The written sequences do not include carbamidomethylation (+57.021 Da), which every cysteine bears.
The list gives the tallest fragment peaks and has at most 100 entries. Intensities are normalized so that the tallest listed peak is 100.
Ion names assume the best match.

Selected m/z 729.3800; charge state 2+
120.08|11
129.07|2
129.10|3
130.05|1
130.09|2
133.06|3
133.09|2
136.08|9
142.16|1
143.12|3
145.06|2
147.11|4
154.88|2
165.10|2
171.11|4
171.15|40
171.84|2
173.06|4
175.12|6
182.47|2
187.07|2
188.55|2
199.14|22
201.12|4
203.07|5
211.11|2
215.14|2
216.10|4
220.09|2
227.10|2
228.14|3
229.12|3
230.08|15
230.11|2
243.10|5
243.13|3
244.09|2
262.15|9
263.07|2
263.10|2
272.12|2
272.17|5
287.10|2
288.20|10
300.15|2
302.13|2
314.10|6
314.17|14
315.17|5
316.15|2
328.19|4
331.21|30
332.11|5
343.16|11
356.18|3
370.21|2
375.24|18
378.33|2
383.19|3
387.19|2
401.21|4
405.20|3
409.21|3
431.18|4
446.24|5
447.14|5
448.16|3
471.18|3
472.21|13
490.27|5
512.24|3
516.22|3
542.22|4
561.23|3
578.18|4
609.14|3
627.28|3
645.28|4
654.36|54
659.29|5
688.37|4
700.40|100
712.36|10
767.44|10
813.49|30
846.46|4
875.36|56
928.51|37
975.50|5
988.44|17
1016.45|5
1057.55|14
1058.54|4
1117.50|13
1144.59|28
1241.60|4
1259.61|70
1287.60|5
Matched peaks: a2 = 171.15, y1 = 175.12, b2 = 199.14, internal-LS = 201.12, internal-DS = 203.07, internal-DI = 229.12, y2 = 262.15, internal-VDS = 302.13, internal-DSE-H2O = 314.10, b3 = 314.17, internal-N(+0.98)LS = 316.15, internal-DSE = 332.11, y3 = 375.24, b4-H2O = 383.19, b4 = 401.21, internal-VDSE = 431.18, internal-DSED = 447.14, y4 = 490.27, b5-H2O = 512.24, b6 = 645.28, y6 = 700.40, y7 = 813.49, y8 = 928.51, y9 = 1057.55, y10 = 1144.59, y11-H2O = 1241.60, y11 = 1259.61
Call: VVDSEDIPLN(+0.98)LSR (0.50) or VVDSEDLPLN(+0.98)ISR (0.50)
These differ only by I and L, which have the same mass.

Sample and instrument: organism=Homo sapiens. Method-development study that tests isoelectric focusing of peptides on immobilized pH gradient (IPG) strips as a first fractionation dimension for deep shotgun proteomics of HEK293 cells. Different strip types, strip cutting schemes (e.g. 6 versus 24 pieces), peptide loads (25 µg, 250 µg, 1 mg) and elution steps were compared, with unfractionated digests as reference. The sample: run type: fraction series; strain: HEK293; material: cells; fraction: 02. Peptide fragmentation: HCD.